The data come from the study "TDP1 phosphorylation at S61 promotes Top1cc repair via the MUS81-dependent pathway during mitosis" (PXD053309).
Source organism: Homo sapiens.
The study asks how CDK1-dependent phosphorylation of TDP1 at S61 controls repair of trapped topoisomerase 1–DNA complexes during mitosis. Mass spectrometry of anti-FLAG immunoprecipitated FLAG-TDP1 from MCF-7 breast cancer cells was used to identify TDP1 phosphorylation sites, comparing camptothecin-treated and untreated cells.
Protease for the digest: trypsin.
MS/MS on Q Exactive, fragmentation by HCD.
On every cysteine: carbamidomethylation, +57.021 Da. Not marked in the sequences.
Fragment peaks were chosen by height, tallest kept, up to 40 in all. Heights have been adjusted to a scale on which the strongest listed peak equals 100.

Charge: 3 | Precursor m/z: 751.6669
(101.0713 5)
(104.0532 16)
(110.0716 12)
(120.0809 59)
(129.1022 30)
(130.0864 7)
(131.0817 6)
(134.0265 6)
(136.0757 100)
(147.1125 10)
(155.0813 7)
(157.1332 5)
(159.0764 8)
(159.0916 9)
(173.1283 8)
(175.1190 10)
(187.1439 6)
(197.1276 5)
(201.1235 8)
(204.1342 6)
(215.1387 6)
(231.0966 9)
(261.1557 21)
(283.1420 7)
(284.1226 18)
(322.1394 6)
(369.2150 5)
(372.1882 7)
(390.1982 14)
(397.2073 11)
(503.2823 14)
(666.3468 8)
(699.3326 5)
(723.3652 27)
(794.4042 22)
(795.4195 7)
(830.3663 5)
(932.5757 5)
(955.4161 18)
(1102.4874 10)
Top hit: SAYPGQ[Deamidated]ITSN[Deamidated]MFCAGYLEGGK (long shot, 35%); SAYPGQITSN[Deamidated]MFCAGYLEGGK picked at isotope +1 (long shot, 30%); SAYPGQ[Deamidated]ITSNMFCAGYLEGGK picked at isotope +1 (long shot, 5%); anything else (long shot, 30%)
Fragment matches (first sequence): y1 at 147.1125, y2 at 204.1342, y3 at 261.1557, y3²⁺ at 131.0817, y4 at 390.1982, y5 at 503.2823, y6 at 666.3468, y7 at 723.3652, y8 at 794.4042, b2 at 159.0764, b3 at 322.1394, y1-H2O at 129.1022, y1-NH3 at 130.0864, y4-H2O at 372.1882, int PG at 155.0813, int IT-CO at 187.1439, int IT-H2O at 197.1276, int IT at 215.1387, int PGQ[Deamidated] at 284.1226, int PGQ[Deamidated]I at 397.2073, immonium M at 104.0532, immonium F at 120.0809, immonium Y at 136.0757